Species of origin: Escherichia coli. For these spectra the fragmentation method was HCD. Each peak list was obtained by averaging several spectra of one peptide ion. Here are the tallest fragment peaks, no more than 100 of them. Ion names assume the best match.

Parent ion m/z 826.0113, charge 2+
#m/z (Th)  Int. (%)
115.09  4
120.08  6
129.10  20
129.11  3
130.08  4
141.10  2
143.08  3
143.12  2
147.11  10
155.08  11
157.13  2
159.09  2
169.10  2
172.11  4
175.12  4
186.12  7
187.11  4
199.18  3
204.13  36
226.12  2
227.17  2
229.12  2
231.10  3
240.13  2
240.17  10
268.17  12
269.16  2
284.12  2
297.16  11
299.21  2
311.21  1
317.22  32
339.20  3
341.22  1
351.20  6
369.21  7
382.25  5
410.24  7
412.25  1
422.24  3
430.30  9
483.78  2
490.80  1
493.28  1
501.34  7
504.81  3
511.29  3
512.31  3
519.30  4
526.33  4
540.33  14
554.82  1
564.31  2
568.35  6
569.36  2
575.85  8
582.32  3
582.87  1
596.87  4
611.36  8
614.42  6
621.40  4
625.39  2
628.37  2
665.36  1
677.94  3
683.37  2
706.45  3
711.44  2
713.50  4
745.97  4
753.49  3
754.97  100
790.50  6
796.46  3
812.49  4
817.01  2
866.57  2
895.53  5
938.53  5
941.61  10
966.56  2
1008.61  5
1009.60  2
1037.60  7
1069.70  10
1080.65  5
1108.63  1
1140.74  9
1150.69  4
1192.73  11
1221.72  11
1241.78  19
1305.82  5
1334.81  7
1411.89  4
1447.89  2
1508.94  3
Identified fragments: 147.11 -> y1 +K, 204.13 -> y2 +G, 317.22 -> y3 +I, 430.30 -> y4 +I, 501.34 -> y5 +A, 614.42 -> y6 +L, 713.50 -> y7 +V, 941.61 -> y9 +DI, 1069.70 -> y10 +K, 1140.74 -> y11 +A, 1241.78 -> y12 +T, 621.40 -> y12++, 677.94 -> y13++ +I, 1411.89 -> y14 +G, 706.45 -> y14++, 1508.94 -> y15 +P, 754.97 -> y15++, 790.50 -> y16++ +A, 143.08 -> b2 +AA, 240.13 -> b3 +P, 297.16 -> b4 +G, 410.24 -> b5 +I, 511.29 -> b6 +T, 582.32 -> b7 +A, 938.53 -> b10 +KDI, 1037.60 -> b11 +V, 519.30 -> b11++, 1150.69 -> b12 +L, 575.85 -> b12++, 1221.72 -> b13 +A, 611.36 -> b13++, 1334.81 -> b14 +I, 1447.89 -> b15 +I, 129.10 -> y1-H2O, 130.08 -> y1-NH3, 186.12 -> y2-H2O, 187.11 -> y2-NH3, 299.21 -> y3-H2O, 745.97 -> y15-H2O++, 493.28 -> b6-H2O, 564.31 -> b7-H2O, 115.09 -> a2, 269.16 -> a4, 382.25 -> a5, 1009.60 -> a11, 817.01 -> prec-H2O++, 141.10 -> int(AP-CO), 155.08 -> int(PG), 169.10 -> int(AP), 199.18 -> int(II-CO), 226.12 -> int(APG), 227.17 -> int(II), 229.12 -> int(DI), 268.17 -> int(PGI), 339.20 -> int(APGI), 369.21 -> int(PGIT), 568.35 -> int(PGITAK), 569.36 -> int(PGITAK) iso1
Candidates, best first:
- AAPGITAKDIVLAIIGK 99%
Modified residues: none
Elemental formula: C76H135N19O21
Backbone bonds with an ion: 15 of 16
Protein match: 3-isopropylmalate dehydratase large subunit (leuC, P0A6A6)
Residues: 174-190
Residues whose order the peaks leave open: D9-I10